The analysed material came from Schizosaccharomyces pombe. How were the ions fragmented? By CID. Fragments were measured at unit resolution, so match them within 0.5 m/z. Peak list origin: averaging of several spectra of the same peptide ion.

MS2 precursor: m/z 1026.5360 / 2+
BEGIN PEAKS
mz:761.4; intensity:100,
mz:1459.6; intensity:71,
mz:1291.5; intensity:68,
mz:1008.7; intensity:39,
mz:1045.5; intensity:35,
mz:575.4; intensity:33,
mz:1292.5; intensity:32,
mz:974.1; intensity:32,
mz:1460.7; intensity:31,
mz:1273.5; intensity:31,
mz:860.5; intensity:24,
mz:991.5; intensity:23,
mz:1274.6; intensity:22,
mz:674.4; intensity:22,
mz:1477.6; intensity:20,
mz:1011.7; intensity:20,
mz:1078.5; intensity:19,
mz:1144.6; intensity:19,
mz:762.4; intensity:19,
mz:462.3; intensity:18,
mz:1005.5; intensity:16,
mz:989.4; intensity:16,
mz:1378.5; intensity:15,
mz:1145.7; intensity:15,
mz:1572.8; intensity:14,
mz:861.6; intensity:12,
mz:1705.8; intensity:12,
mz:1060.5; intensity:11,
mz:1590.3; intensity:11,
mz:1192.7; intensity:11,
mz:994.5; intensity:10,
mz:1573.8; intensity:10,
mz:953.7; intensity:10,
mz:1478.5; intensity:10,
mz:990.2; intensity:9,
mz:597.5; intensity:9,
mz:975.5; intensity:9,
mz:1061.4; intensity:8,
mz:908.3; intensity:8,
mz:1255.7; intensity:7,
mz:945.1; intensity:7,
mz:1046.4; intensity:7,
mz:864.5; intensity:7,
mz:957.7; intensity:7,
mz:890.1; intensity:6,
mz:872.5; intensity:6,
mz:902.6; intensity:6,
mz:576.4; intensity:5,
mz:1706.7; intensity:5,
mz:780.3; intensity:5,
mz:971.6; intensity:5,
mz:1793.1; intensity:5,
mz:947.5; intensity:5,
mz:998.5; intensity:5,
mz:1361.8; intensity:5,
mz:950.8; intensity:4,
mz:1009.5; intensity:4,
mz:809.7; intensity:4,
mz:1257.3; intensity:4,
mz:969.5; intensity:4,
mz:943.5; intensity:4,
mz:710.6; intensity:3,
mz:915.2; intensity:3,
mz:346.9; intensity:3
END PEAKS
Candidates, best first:
* AYASSIWEVANVSVIDSLK (very high, 99%)
Formula: C93H146N22O30
Share of listed intensity explained: 74%
Bond coverage: 13 of 18
Matched peaks:
BEGIN PEAKS
mz:761.4; intensity:100; label:y(7),
mz:1459.6; intensity:71; label:y(13),
mz:1291.5; intensity:68; label:b(12),
mz:1008.7; intensity:39; label:n/a,
mz:1045.5; intensity:35; label:y(10),
mz:575.4; intensity:33; label:y(5),
mz:1292.5; intensity:32; label:b(12) isotope,
mz:974.1; intensity:32; label:y(9),
mz:1460.7; intensity:31; label:y(13) isotope,
mz:1273.5; intensity:31; label:y(12),
mz:860.5; intensity:24; label:y(8),
mz:991.5; intensity:23; label:y(18) 2+,
mz:1274.6; intensity:22; label:n/a,
mz:674.4; intensity:22; label:y(6),
mz:1477.6; intensity:20; label:b(14),
mz:1011.7; intensity:20; label:n/a,
mz:1078.5; intensity:19; label:b(10),
mz:1144.6; intensity:19; label:y(11),
mz:762.4; intensity:19; label:y(7) isotope,
mz:462.3; intensity:18; label:y(4),
mz:1005.5; intensity:16; label:n/a,
mz:989.4; intensity:16; label:b(9)-H2O,
mz:1378.5; intensity:15; label:b(13),
mz:1145.7; intensity:15; label:y(11) isotope,
mz:1572.8; intensity:14; label:y(14),
mz:861.6; intensity:12; label:y(8) isotope,
mz:1705.8; intensity:12; label:b(16),
mz:1060.5; intensity:11; label:b(10)-H2O,
mz:1590.3; intensity:11; label:n/a,
mz:1192.7; intensity:11; label:b(11),
mz:994.5; intensity:10; label:n/a,
mz:1573.8; intensity:10; label:n/a,
mz:953.7; intensity:10; label:n/a,
mz:1478.5; intensity:10; label:b(14) isotope,
mz:990.2; intensity:9; label:n/a,
mz:597.5; intensity:9; label:n/a,
mz:975.5; intensity:9; label:n/a,
mz:1061.4; intensity:8; label:b(10)-H2O isotope,
mz:908.3; intensity:8; label:b(8),
mz:1255.7; intensity:7; label:y(12)-H2O,
mz:945.1; intensity:7; label:n/a,
mz:1046.4; intensity:7; label:y(10) isotope,
mz:864.5; intensity:7; label:n/a,
mz:957.7; intensity:7; label:n/a,
mz:890.1; intensity:6; label:n/a,
mz:872.5; intensity:6; label:n/a,
mz:902.6; intensity:6; label:n/a,
mz:576.4; intensity:5; label:y(5) isotope,
mz:1706.7; intensity:5; label:b(16) isotope,
mz:780.3; intensity:5; label:n/a,
mz:971.6; intensity:5; label:n/a,
mz:1793.1; intensity:5; label:n/a,
mz:947.5; intensity:5; label:n/a,
mz:998.5; intensity:5; label:n/a,
mz:1361.8; intensity:5; label:n/a,
mz:950.8; intensity:4; label:n/a,
mz:1009.5; intensity:4; label:n/a,
mz:809.7; intensity:4; label:n/a,
mz:1257.3; intensity:4; label:n/a,
mz:969.5; intensity:4; label:n/a,
mz:943.5; intensity:4; label:n/a,
mz:710.6; intensity:3; label:n/a,
mz:915.2; intensity:3; label:n/a,
mz:346.9; intensity:3; label:n/a
END PEAKS